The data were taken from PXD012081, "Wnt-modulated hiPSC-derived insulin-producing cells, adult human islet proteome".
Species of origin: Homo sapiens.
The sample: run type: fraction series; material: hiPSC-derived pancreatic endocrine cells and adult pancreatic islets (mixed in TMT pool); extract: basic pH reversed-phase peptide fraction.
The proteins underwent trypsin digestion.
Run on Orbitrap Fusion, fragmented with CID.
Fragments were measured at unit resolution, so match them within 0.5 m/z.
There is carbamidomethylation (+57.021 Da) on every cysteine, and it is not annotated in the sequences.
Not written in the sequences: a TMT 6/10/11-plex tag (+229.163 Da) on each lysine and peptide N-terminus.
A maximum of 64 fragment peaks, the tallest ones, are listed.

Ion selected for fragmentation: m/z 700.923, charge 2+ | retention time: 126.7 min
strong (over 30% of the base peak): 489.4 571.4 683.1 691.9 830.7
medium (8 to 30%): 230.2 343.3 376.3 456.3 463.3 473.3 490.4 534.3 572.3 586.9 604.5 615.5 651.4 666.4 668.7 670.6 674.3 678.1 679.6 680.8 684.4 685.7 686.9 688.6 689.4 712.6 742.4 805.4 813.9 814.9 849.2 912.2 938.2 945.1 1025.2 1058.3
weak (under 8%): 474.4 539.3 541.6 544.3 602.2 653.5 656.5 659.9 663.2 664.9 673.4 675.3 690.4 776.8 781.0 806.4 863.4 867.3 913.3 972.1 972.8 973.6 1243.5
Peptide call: LLDPEDLK
Posterior probability: 55%
Other contenders: IIDPEDLK (40%)
Mass alone cannot separate the I and L versions.
Measured neutral mass: 1399.831 Da
Peak annotations for the leading candidate: b1 = 343.3, y1 = 376.3, b2 = 456.3, y6++ = 473.3, y2 = 489.4, y2 iso1 = 490.4, b3 = 571.4, b3 iso1 = 572.3, y3 = 604.5, b4 = 668.7, precursor-H2O++ = 691.9, y5 = 830.7